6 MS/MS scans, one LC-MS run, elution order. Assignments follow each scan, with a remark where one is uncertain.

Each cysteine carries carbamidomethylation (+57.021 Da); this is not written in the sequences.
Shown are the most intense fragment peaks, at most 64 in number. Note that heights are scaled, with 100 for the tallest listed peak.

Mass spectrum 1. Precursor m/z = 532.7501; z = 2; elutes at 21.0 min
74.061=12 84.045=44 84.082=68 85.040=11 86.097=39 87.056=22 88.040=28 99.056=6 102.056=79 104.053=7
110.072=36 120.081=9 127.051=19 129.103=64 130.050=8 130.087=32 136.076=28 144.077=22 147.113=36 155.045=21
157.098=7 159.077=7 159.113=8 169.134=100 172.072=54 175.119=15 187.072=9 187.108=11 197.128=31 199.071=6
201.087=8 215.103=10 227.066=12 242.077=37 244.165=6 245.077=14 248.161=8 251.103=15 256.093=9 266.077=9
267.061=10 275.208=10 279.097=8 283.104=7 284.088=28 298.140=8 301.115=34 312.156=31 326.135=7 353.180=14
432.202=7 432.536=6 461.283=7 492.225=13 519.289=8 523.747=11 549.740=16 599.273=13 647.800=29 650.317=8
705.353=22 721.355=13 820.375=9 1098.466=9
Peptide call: unassigned
Precursor neutral mass: 1063.486 Da
Part of the spectrum fits: NGEPVDYDGERSEK, charge 3, m/z 532.24; its peaks: y1 at 147.11; b2 at 172.07; b3 at 301.12; y4 at 519.29; y6 at 705.35; y7 at 820.38; y9 at 1098.47

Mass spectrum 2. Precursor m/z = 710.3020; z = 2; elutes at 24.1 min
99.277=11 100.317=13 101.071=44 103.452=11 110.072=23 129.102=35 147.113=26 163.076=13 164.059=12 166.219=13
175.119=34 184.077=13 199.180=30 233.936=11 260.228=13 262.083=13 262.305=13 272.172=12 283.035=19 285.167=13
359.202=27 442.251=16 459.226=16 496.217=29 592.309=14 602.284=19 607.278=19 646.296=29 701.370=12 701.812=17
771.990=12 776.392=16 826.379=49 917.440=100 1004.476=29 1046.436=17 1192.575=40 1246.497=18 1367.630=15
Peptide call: no reliable match
Precursor neutral mass: 1418.589 Da

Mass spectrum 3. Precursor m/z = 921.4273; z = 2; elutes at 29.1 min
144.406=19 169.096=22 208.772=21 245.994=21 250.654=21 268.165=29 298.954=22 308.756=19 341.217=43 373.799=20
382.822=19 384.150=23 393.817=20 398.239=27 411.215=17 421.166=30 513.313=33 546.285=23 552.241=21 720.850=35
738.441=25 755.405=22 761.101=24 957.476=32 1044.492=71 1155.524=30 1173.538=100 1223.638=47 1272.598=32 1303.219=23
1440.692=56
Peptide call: no peptide assigned
Precursor neutral mass: 1840.840 Da

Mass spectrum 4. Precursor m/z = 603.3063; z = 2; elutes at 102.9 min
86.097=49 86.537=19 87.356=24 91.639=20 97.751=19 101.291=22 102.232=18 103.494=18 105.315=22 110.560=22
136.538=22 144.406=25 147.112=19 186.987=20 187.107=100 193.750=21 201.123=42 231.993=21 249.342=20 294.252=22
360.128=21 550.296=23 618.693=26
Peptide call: none found
Precursor neutral mass: 1204.598 Da

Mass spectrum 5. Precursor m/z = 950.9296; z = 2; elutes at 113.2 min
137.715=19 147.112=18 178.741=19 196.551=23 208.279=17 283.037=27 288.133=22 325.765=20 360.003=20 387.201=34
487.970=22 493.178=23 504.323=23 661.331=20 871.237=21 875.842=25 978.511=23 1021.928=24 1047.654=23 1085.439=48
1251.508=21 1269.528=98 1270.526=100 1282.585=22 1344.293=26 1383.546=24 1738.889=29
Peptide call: none found
Precursor neutral mass: 1899.845 Da

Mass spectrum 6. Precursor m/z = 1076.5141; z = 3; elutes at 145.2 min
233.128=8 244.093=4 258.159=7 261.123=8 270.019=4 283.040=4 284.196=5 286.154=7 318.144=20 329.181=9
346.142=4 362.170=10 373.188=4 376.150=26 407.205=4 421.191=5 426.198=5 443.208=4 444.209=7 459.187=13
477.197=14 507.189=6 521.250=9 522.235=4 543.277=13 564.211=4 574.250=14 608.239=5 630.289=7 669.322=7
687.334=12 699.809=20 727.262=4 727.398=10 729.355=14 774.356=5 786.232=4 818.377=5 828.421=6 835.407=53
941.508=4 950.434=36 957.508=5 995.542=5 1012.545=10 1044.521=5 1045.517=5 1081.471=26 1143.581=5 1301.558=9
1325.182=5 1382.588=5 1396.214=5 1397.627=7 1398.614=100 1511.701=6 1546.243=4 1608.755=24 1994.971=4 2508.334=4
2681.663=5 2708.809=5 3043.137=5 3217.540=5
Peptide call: not identified
Precursor neutral mass: 3226.520 Da

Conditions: The sample was taken from Sparus aurata. Experimental condition: material: liver; trial: hypoxia; time: 48 h. Proteolytic enzyme: trypsin. The instrument in this experiment was Q Exactive.